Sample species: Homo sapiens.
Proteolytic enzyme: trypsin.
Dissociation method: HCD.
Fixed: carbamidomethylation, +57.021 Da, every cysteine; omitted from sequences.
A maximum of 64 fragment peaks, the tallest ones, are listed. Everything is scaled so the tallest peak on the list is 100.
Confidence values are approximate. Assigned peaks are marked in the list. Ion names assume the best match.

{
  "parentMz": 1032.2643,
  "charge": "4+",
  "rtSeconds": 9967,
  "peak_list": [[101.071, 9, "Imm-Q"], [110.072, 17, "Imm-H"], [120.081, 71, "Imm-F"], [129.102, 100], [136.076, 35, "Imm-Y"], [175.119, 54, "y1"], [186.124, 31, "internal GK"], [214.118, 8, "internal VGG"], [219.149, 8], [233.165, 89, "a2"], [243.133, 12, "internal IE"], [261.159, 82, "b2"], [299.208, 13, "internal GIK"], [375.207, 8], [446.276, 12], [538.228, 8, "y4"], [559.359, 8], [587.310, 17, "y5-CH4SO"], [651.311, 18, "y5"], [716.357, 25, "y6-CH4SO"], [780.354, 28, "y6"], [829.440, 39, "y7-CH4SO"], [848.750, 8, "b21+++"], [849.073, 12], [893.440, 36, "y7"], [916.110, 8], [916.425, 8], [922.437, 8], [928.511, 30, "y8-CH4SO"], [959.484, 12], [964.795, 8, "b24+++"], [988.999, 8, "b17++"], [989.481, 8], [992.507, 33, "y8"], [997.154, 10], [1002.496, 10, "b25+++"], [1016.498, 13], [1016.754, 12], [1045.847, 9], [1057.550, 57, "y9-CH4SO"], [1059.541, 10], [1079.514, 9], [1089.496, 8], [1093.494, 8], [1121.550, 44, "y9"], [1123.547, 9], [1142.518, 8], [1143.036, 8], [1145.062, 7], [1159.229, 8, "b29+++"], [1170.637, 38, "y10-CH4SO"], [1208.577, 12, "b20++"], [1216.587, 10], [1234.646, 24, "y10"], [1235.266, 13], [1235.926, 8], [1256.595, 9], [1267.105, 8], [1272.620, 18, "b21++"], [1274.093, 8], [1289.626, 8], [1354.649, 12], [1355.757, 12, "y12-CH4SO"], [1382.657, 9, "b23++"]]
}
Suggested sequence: IFVGGIKEDTEEHHLRDYFEQYGKIEVIEIM(+15.99)TDR 0.90
PTMs: oxidation on M31; Precursor mass error: +3.1 ppm; Explained intensity: 71%; Cleavages seen: 13 of 33; Observed mass: 4125.028 Da; Residues whose order the peaks leave open: I1-F2, V3-D17, Y18-E20, Y22-G23, M31-D33